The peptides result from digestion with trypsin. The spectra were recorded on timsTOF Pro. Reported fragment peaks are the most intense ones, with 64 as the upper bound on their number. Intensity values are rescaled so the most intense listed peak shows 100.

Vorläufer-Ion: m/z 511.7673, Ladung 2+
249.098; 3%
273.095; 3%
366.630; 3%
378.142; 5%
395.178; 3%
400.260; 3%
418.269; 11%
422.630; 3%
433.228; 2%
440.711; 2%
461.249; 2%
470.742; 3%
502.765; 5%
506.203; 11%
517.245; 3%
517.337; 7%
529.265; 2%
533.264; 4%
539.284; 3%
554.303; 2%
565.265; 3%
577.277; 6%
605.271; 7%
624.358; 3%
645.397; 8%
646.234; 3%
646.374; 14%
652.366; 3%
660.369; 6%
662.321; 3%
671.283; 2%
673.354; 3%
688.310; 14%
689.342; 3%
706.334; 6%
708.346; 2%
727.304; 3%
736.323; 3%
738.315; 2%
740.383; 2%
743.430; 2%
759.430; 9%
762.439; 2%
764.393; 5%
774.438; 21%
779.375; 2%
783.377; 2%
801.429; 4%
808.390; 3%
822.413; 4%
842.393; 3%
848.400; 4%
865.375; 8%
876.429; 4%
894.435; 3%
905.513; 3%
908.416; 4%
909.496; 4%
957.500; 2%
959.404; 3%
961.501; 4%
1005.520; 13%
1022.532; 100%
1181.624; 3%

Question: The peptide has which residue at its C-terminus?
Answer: Lysine [K].

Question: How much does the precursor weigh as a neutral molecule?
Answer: Subtract 1.00728 from the m/z and multiply the result by 2: 1021.520 Da.

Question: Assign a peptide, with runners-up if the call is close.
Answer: [Gln->pyro-Glu]-QHEQVTLGK
Posterior probability: 99%
Could also be: none close

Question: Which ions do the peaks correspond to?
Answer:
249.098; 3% b2
273.095; 3% unknown
366.630; 3% unknown
378.142; 5% b3
395.178; 3% unknown
400.260; 3% y4-H2O
418.269; 11% y4
422.630; 3% unknown
433.228; 2% unknown
440.711; 2% unknown
461.249; 2% unknown
470.742; 3% unknown
502.765; 5% parent-H2O++
506.203; 11% b4
517.245; 3% unknown
517.337; 7% y5
529.265; 2% unknown
533.264; 4% unknown
539.284; 3% unknown
554.303; 2% unknown
565.265; 3% unknown
577.277; 6% a5
605.271; 7% b5
624.358; 3% unknown
645.397; 8% y6
646.234; 3% unknown
646.374; 14% unknown
652.366; 3% unknown
660.369; 6% unknown
662.321; 3% unknown
671.283; 2% unknown
673.354; 3% unknown
688.310; 14% b6-H2O
689.342; 3% unknown
706.334; 6% unknown
708.346; 2% unknown
727.304; 3% unknown
736.323; 3% unknown
738.315; 2% unknown
740.383; 2% unknown
743.430; 2% unknown
759.430; 9% unknown
762.439; 2% unknown
764.393; 5% unknown
774.438; 21% y7
779.375; 2% unknown
783.377; 2% unknown
801.429; 4% unknown
808.390; 3% unknown
822.413; 4% unknown
842.393; 3% unknown
848.400; 4% unknown
865.375; 8% unknown
876.429; 4% b8
894.435; 3% unknown
905.513; 3% unknown
908.416; 4% unknown
909.496; 4% unknown
957.500; 2% unknown
959.404; 3% unknown
961.501; 4% unknown
1005.520; 13% unknown
1022.532; 100% parent
1181.624; 3% unknown

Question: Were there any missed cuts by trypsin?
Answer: Count: 0.

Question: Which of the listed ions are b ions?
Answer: b2, b3, b4, b5 and b8.

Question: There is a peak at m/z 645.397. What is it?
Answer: m/z 645.397 is due to y6, that is, the last 6 residues (QVTLGK), charge 1+.

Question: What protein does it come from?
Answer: Vacuolar protein sorting-associated protein 52 A (L915_09723, W2GT47), residues 618 to 626 (other genes whose proteins hold it: 4).